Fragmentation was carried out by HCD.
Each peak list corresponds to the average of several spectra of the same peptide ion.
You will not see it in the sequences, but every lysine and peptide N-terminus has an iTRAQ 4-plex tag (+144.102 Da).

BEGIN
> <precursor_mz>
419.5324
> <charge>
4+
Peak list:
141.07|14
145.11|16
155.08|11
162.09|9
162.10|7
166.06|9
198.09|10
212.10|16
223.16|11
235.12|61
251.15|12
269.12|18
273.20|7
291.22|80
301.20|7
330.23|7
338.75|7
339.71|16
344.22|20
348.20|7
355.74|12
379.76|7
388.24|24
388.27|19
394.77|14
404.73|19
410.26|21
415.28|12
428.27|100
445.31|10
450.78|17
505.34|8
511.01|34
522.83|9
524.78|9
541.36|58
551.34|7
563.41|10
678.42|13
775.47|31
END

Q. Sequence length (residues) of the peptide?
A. Peptide length = 10 residues.

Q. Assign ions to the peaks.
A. {"whole tag": 145.11, "y1-H2O": 273.20, "y1": 291.22, "y8++++": 301.20, "y3++": 338.75, "b4++": 344.22, "precursor-NH3++++": 415.28, "y5++": 445.31, "b6++": 450.78, "y2": 563.41}

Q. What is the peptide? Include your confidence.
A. GKVNVNVLKK (confidence 99%)